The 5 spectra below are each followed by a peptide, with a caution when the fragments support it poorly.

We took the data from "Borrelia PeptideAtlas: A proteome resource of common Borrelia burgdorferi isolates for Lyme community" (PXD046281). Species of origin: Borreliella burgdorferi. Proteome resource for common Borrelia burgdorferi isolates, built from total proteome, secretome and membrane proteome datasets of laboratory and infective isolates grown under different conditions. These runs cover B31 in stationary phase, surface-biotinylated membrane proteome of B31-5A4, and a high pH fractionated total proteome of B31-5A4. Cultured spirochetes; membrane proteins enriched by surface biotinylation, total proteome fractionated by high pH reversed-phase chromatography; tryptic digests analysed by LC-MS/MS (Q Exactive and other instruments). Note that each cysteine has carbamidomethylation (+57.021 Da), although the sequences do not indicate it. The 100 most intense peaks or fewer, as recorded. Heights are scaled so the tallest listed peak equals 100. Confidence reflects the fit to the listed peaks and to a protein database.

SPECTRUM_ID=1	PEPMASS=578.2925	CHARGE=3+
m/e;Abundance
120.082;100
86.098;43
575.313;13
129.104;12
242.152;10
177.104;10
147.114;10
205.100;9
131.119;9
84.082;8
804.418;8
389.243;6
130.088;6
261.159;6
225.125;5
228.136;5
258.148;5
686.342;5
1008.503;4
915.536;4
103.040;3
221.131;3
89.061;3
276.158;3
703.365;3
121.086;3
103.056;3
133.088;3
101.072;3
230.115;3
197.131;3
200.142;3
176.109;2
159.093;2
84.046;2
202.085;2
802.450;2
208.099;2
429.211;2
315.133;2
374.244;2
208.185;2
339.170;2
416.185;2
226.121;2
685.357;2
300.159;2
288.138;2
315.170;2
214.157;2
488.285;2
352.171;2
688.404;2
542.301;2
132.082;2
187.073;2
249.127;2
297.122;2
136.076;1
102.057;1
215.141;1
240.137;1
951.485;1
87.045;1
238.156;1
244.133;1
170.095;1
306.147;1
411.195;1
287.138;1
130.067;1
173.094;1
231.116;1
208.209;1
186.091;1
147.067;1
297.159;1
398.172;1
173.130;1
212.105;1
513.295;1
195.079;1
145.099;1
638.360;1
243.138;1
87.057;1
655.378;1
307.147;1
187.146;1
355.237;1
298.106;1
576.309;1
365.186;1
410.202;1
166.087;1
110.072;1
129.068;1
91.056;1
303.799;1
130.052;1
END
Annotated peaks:
m/z 84.082: imm K-NH3
m/z 86.098: imm L/I
m/z 87.057: imm N
m/z 120.082: imm F
m/z 121.086: imm F 13C
m/z 129.104: y1-H2O
m/z 130.088: y1-NH3
m/z 136.076: imm Y
m/z 147.114: y1
m/z 200.142: internal NI-CO
m/z 202.085: b2
m/z 228.136: internal NI
m/z 244.133: y2-NH3
m/z 261.159: y2
m/z 297.159: b3-H2O
m/z 315.170: b3
m/z 374.244: internal FIL
m/z 802.450: y7
m/z 915.536: y8
Candidates, best first:
1. SNIY(ph)FILAARN(deam)KNK | 90%
Order not shown by the fragments: S1-N2, Y4-I6, A8-K12

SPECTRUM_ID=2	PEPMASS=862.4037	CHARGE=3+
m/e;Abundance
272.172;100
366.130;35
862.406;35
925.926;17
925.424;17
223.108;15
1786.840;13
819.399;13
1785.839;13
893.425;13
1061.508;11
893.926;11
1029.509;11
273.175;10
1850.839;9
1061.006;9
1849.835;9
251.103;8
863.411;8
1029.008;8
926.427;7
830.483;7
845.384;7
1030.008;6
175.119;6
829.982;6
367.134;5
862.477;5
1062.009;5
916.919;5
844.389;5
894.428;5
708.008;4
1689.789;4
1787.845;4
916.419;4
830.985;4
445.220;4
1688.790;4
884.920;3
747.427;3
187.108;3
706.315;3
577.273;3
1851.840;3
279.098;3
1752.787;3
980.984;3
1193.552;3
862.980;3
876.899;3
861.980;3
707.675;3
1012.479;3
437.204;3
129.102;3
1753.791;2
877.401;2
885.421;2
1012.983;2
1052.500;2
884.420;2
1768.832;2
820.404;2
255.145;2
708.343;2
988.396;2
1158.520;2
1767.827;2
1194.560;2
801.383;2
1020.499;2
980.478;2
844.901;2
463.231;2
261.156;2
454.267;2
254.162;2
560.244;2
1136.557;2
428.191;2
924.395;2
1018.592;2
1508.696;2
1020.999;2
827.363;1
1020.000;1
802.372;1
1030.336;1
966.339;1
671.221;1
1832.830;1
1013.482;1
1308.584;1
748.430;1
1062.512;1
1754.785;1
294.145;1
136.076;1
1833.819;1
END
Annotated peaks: no assignments
Candidates, best first: no peptide assigned

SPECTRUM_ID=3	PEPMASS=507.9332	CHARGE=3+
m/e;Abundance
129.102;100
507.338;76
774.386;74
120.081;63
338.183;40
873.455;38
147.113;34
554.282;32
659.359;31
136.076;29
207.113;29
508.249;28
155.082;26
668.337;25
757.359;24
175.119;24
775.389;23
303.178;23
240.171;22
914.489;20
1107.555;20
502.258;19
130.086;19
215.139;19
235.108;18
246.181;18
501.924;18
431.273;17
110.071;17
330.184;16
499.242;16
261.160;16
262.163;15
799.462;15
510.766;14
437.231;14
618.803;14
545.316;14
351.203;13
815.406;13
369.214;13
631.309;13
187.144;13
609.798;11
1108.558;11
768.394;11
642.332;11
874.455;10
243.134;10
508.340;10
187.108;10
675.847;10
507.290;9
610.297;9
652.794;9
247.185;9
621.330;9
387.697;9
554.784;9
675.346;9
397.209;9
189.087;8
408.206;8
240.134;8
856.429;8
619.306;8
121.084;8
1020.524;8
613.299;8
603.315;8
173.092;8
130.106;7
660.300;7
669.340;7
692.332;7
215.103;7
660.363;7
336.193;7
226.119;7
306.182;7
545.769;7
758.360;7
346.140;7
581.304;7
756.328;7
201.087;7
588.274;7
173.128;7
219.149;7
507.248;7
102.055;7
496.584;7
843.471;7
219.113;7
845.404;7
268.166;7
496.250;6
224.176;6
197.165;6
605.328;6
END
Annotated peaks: no assignments
Candidates, best first: unknown

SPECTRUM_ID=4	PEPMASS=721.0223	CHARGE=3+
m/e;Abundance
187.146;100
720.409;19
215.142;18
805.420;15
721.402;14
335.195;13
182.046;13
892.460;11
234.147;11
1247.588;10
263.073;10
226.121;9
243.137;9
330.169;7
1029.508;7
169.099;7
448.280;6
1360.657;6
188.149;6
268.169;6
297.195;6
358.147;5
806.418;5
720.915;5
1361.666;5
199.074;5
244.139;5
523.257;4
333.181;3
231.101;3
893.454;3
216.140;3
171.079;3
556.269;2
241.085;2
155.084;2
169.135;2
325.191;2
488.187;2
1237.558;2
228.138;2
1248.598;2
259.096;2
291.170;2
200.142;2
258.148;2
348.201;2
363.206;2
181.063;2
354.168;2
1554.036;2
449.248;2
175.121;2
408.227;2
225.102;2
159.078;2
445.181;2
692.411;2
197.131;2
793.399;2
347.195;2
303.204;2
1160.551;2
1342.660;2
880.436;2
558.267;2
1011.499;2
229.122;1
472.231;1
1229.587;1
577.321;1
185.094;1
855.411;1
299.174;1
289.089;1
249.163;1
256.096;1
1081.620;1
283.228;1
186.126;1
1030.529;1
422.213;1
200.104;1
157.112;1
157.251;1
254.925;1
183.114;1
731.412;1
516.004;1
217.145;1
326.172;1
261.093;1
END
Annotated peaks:
m/z 155.084: internal GP
m/z 169.099: internal PA
m/z 185.094: internal SP
m/z 187.146: a2
m/z 188.149: a2 13C
m/z 197.131: b2-H2O
m/z 215.142: b2
m/z 216.140: y2-H2O
m/z 225.102: internal HS
m/z 226.121: internal GPA
m/z 229.122: internal ID
m/z 234.147: y2
m/z 243.137: internal EI
m/z 261.093: internal ME
m/z 263.073: internal DM(ox)
m/z 268.169: internal PAV
m/z 325.191: internal GPAV
m/z 330.169: b3
m/z 335.195: y3
m/z 358.147: internal PME
m/z 445.181: internal SPME
m/z 448.280: y4
m/z 577.321: y5
m/z 805.420: y7
m/z 806.418: y7 13C
m/z 892.460: y8
m/z 893.454: y8 13C
m/z 1011.499: y9-H2O
m/z 1029.508: y9
m/z 1160.551: y10
m/z 1229.587: y11-H2O
m/z 1247.588: y11
m/z 1248.598: y11 13C
m/z 1342.660: y12-H2O
m/z 1360.657: y12
m/z 1361.666: y12 13C
Candidates, best first:
1. TIDM(ox)GPAVISMHSPMEITSK | 99%
Order not shown by the fragments: T1-I2, M4-V8, P14-M15, S19-K20

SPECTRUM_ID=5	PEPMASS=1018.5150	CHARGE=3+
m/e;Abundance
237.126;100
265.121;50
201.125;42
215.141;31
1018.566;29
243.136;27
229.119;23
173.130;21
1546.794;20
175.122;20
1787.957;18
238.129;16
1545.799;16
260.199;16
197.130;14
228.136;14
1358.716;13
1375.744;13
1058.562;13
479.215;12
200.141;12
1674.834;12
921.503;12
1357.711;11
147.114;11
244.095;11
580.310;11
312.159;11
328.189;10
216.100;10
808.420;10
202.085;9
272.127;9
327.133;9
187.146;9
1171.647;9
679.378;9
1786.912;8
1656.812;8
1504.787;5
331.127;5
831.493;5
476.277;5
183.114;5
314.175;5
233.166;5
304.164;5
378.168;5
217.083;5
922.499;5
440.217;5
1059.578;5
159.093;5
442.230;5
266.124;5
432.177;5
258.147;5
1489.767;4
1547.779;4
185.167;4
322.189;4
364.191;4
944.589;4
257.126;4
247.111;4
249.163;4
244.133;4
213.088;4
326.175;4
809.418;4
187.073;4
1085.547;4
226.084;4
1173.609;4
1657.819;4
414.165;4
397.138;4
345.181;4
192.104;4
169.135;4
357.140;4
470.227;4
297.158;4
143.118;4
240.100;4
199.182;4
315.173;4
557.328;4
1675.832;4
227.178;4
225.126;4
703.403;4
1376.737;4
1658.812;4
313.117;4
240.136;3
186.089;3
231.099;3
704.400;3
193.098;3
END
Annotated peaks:
m/z 175.122: y1
m/z 237.126: a2
m/z 238.129: a2 13C
m/z 247.111: b2-H2O
m/z 265.121: b2
m/z 266.124: b2 13C
m/z 304.164: y2
m/z 313.117: internal ESN-H2O
m/z 328.189: internal VDI
m/z 331.127: internal ESN
m/z 364.191: b3
m/z 378.168: internal YVD
m/z 432.177: internal SNET
m/z 479.215: b4
m/z 580.310: y4
m/z 679.378: y5
m/z 808.420: y6
m/z 809.418: y6 13C
m/z 921.503: y7
m/z 922.499: y7 13C
m/z 1058.562: y8
m/z 1059.578: y8 13C
m/z 1171.647: y9
m/z 1357.711: y11
m/z 1358.716: y11 13C
m/z 1545.799: y13
m/z 1546.794: y13 13C
m/z 1547.779: y13 13C2
m/z 1656.812: y14-NH3
m/z 1657.819: y14-NH3 13C
m/z 1658.812: y14-NH3 13C2
m/z 1786.912: y15
Candidates, best first:
1. TYVDIESNETIIQGMGELHLEVYIER via the M+2 peak | 60%
2. TYVDIESNETIIQ(deam)GMGELHLEVYIER via the M+1 peak | 15%
3. TYVDIESN(deam)ETIIQGMGELHLEVYIER via the M+1 peak | 10%